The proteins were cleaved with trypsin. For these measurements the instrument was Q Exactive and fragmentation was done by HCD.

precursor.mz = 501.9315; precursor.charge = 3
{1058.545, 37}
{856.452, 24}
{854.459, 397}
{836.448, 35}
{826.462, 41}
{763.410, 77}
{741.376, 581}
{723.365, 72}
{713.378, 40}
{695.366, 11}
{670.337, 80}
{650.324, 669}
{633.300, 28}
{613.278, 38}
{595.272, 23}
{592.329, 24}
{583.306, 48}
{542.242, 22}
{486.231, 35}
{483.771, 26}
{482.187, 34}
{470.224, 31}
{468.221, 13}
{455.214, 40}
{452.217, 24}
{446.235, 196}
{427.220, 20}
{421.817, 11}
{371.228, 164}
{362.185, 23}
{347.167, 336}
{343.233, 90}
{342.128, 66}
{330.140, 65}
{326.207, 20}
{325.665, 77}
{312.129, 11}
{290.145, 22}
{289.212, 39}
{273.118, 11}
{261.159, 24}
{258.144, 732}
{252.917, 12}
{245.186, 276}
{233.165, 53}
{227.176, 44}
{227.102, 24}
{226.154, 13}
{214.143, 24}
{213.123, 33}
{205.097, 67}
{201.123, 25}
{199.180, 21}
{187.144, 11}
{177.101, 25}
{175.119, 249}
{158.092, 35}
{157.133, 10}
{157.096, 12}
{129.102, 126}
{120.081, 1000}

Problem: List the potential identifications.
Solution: KPEDLSALFGVGDR [99%]

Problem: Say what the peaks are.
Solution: 175.119 -> y1 | 290.145 -> y2 | 347.167 -> y3 | 446.235 -> y4 | 650.324 -> y6 | 325.665 -> y6 2+ | 763.410 -> y7 | 226.154 -> b2 | 470.224 -> b4 | 583.306 -> b5 | 670.337 -> b6 | 741.376 -> b7 | 854.459 -> b8 | 1058.545 -> b10 | 158.092 -> y1-NH3 | 273.118 -> y2-NH3 | 330.140 -> y3-NH3 | 486.231 -> y5-NH3 | 633.300 -> y6-NH3 | 452.217 -> b4-H2O | 227.102 -> b4-NH3 2+ | 723.365 -> b7-H2O | 362.185 -> b7-H2O 2+ | 836.448 -> b8-H2O | 713.378 -> a7 | 826.462 -> a8 | 129.102 -> int. GV-CO | 157.096 -> int. GV | 177.101 -> int. FG-CO | 201.123 -> int. LS | 205.097 -> int. FG | 233.165 -> int. LF-CO | 261.159 -> int. LF | 342.128 -> int. PED | 455.214 -> int. PEDL | 542.242 -> int. PEDLS | 613.278 -> int. PEDLSA | 120.081 -> immonium F